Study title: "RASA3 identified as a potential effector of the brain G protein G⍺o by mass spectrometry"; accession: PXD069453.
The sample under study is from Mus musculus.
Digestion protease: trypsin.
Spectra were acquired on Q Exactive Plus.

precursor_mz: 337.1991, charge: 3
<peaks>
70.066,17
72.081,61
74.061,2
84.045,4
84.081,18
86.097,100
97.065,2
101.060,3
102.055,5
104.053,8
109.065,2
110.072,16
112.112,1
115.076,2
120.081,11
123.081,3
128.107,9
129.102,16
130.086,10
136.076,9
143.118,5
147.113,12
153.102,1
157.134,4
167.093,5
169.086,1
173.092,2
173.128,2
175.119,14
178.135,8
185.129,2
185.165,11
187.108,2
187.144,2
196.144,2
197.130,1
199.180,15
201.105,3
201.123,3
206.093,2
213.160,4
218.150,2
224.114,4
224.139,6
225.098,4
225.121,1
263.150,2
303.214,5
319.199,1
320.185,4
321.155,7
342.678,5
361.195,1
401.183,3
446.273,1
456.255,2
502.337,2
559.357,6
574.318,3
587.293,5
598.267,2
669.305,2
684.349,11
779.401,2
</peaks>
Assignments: {"immonium P": 70.066, "immonium V": 72.081, "y1++": 74.061, "immonium K-NH3": 84.081, "immonium L/I": 86.097, "immonium M": 104.053, "immonium H": 110.072, "y1-H2O": 129.102, "y1-NH3": 130.086, "y1": 147.113, "TA internal": 173.092, "a2": 185.165, "y2-NH3": 201.123, "b2": 213.160, "y2": 218.150, "y3": 319.199, "y6++": 342.678, "y4": 456.255, "y5": 587.293, "y6": 684.349}
Sequence: VLIPMHTAK
ID confidence: 99%
PTMs: none
Monoisotopic mass: 1008.5790 Da
Precursor mass error: -3.5 ppm
Share of listed intensity explained: 64%
Cleavages seen: 7 of 8
Protein: Serine/threonine-protein phosphatase 2A 56 kDa regulatory subunit alpha isoform (Ppp2r5a, Q6PD03)
Protein positions: 275-283
Order taken from the database: V1-L2